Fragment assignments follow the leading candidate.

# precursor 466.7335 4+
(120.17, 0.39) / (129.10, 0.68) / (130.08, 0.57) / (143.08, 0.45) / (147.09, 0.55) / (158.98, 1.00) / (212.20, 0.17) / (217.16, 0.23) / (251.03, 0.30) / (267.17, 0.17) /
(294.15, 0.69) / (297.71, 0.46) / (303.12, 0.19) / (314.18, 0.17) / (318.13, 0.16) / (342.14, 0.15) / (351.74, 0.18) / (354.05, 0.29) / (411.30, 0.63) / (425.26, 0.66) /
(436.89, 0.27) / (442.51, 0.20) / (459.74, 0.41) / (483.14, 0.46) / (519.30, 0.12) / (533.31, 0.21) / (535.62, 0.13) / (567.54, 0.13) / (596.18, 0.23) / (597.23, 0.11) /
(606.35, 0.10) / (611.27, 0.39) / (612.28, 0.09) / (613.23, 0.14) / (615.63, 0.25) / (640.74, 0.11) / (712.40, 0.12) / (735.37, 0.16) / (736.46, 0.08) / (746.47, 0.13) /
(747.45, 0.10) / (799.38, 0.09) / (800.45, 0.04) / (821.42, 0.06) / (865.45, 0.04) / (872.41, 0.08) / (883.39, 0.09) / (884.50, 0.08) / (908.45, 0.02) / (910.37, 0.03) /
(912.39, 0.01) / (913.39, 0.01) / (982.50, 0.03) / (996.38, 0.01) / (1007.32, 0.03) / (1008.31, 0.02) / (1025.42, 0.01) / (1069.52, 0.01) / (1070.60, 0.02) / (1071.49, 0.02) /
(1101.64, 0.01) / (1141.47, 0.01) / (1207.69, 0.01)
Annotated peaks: [(158.98, "imm(W)"), (294.15, "y2"), (129.10, "y1-H2O"), (425.26, "y3"), (411.30, "b7^2+"), (147.09, "y1"), (483.14, "b4"), (459.74, "b8^2+"), (120.17, "imm(F)"), (611.27, "y4"), (354.05, "b3"), (217.16, "b2"), (596.18, "b5"), (533.31, "b9^2+"), (712.40, "y5"), (597.23, "b5 M+1"), (799.38, "y6"), (612.28, "y4 M+1"), (821.42, "b7"), (800.45, "y6 M+1")]
Shortlist: {"SEHELKPPFSTWMFK": "99%"}
Mods: none | Mass error: +1.3 ppm | Intensity explained: 57% | Backbone bonds with an ion: 12 of 14 | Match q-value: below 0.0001 | Species: Xenopus laevis | Stretches of unproven order: S1-E2, K6-P7

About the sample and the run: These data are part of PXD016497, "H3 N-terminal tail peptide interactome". Sample origin: Xenopus laevis. Conditions of this sample: material: egg extract; extract: biotinylated H3.3 N-terminal tail peptide pull-down, streptavidin beads. Digested with trypsin. Which instrument and fragmentation? Orbitrap Fusion and HCD. Fragment masses are of low resolution, good to about 0.5 m/z.